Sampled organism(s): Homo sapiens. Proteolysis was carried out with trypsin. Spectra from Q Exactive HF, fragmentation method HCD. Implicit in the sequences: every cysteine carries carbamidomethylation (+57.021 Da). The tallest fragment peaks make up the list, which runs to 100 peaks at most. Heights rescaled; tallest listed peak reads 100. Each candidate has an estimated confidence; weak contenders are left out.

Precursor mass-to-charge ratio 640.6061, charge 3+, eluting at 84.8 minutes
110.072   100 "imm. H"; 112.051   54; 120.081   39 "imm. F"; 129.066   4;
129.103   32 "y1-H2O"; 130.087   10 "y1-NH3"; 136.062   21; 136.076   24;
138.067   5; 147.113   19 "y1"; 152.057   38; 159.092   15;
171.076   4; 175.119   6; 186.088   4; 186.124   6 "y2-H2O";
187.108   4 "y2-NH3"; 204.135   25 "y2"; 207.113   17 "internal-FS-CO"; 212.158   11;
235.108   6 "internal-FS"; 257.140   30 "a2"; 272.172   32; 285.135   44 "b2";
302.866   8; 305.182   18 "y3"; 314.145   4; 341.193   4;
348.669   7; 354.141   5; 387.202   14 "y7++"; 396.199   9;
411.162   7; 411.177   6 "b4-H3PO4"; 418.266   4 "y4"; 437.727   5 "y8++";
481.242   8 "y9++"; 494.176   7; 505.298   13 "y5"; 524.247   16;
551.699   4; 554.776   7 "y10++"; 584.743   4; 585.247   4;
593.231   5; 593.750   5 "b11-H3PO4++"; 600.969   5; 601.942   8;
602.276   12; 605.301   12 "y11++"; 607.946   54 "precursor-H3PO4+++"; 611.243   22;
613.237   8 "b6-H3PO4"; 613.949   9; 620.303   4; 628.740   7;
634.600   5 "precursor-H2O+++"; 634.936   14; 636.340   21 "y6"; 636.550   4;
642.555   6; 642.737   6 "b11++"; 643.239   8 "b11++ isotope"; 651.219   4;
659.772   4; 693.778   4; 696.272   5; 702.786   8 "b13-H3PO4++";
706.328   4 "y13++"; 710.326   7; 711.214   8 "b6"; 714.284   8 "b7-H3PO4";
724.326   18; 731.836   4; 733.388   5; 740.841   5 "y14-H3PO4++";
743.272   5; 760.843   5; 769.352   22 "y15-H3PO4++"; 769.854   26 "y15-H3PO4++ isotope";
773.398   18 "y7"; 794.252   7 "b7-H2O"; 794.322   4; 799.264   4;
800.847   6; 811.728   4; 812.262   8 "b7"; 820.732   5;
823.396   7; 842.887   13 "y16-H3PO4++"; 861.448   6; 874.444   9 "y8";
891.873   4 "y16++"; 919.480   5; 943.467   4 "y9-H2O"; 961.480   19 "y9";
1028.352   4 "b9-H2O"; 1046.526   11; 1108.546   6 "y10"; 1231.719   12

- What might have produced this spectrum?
  HFGS[Phospho]SDTFSTHMSLTGK
Confidence: fairly high
Lower-ranked matches: HFGSS[Phospho]DTFSTHMSLTGK, very low
Same sequence; the site is what is uncertain.

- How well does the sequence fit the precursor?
  +2.3 ppm, based on a calculated m/z of 640.6046.

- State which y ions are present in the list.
  y1, y2, y3, y4, y5, y6, y7, y8, y9, y10, y11, y13 and y16.

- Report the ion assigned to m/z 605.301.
  m/z 605.301 is identified as y11++, representing the last 11 residues (TFSTHMSLTGK), charge 2+.

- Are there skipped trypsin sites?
  The peptide contains none.